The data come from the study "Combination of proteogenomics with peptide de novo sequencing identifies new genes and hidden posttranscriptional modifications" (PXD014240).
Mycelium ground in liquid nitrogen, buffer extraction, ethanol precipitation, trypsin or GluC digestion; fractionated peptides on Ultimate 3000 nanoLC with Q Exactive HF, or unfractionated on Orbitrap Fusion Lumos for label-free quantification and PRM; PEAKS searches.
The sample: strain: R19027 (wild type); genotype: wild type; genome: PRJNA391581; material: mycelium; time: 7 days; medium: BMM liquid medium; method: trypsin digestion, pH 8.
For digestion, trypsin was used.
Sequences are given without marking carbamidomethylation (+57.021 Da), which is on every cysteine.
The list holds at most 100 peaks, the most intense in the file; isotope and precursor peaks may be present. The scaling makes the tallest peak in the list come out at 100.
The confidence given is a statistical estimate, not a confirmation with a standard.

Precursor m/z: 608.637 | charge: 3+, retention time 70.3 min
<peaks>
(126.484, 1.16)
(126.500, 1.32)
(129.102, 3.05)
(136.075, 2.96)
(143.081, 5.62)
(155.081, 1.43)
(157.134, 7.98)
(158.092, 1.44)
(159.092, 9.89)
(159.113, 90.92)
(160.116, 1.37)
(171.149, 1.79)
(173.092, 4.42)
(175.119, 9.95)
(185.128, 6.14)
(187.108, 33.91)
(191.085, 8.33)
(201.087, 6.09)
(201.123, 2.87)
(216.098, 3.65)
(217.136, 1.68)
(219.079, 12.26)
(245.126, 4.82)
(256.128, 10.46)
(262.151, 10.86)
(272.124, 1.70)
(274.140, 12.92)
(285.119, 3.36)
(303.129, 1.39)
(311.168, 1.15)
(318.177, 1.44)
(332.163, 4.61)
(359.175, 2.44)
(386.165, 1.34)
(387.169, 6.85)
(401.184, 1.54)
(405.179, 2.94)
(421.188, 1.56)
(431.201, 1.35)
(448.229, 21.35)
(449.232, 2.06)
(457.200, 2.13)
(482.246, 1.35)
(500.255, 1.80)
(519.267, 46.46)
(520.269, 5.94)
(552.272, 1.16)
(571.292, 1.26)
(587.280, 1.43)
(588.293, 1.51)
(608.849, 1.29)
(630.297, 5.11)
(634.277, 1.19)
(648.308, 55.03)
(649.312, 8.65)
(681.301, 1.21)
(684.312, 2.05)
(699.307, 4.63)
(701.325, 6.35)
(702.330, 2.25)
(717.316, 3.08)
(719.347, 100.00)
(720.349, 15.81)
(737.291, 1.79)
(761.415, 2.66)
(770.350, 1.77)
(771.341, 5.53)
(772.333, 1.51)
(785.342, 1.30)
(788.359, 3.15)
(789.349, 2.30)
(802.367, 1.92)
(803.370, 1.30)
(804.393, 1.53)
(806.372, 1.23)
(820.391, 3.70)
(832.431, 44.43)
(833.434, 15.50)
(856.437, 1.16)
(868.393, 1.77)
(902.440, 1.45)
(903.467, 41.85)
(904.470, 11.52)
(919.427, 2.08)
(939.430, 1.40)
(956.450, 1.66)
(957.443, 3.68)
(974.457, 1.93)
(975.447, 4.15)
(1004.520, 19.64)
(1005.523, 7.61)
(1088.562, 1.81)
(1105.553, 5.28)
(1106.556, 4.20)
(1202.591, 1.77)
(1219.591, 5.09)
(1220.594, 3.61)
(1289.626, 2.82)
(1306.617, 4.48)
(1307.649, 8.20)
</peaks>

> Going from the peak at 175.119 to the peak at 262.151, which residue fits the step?
A difference of 87.032 is observed; it matches serine (S), residue mass 87.032.

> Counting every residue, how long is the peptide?
17 residues in total.

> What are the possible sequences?
1) SVSMLSNTTAIAEAWSR (99%)

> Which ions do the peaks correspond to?
155.081 is int. TA-18; 157.134 is int. AI-28; 158.092 is y1-17; 159.092 is imm. W; 159.113 is a2; 160.116 is a2 iso1; 173.092 is int. TA; 175.119 is y1; 185.128 is int. AI; 187.108 is b2; 191.085 is int. SM-28; 201.087 is int. AE; 201.123 is int. LS; 216.098 is int. NT; 219.079 is int. SM; 245.126 is y2-17; 256.128 is b3-18; 262.151 is y2; 272.124 is int. AEA; 274.140 is b3; 285.119 is int. SNT-18; 303.129 is int. SNT; 332.163 is int. SML; 387.169 is b4-18; 405.179 is b4; 431.201 is y3-17; 448.229 is y3; 449.232 is y3 iso1; 500.255 is b5-18; 519.267 is y4; 520.269 is y4 iso1; 587.280 is b6-18; 630.297 is y5-18; 648.308 is y5; 649.312 is y5 iso1; 701.325 is b7-18; 702.330 is b7-18 iso1; 820.391 is b8; 832.431 is y7; 833.434 is y7 iso1; 903.467 is y8; 904.470 is y8 iso1; 974.457 is b10-18; 975.447 is b10-17; 1004.520 is y9; 1005.523 is y9 iso1; 1105.553 is b11; 1106.556 is b11 iso1